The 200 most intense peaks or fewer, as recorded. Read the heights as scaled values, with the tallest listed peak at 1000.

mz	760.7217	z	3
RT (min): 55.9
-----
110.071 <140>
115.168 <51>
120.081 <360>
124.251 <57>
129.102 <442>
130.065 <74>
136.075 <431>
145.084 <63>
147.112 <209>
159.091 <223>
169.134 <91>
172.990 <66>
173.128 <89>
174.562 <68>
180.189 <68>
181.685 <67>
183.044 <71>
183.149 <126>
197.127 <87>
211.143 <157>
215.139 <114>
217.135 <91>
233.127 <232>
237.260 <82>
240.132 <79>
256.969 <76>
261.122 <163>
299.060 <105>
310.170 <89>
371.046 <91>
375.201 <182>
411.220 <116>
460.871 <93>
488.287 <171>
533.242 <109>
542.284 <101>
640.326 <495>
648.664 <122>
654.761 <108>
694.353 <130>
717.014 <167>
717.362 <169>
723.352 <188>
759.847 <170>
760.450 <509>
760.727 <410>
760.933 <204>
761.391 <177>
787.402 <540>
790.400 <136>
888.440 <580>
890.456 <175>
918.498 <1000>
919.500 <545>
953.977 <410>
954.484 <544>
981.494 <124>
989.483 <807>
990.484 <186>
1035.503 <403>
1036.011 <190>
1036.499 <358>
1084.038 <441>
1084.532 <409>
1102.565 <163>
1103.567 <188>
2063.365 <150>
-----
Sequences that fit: {"IPYSESIKEMLTTFGTATYK": "near certain"}
Modifications: none
Formula: C104H162N22O33S
Precursor mass error: +1.6 ppm
Matched intensity: 64%
Precursor neutral mass: 2279.143 Da
Residues whose order the peaks leave open: S4-I7, E9-M10, G15-A17
Peak labels: y1+ (147.112), y2+ (310.170), y3+ (411.220), y6+ (640.326), y7+ (787.402), y8+ (888.440), y9+ (989.483), y10+ (1102.565), y17++ (953.977), y18++ (1035.503), y19++ (1084.038), b2+ (211.143), b7+ (790.400), b8+ (918.498), y1-H2O+ (129.102), a2+ (183.149), internal-LT-H2O (197.127), internal-LT (215.139), internal-PY-CO (233.127), internal-PY (261.122), immonium F (120.081), immonium Y (136.075), b8+ 13C (919.500), y17++ 13C (954.484), y9+ 13C (990.484), y18++ 13C (1036.011), y19++ 13C (1084.532), y10+ 13C (1103.567)

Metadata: organism=Homo sapiens. Enzyme: trypsin. Fragmented by HCD.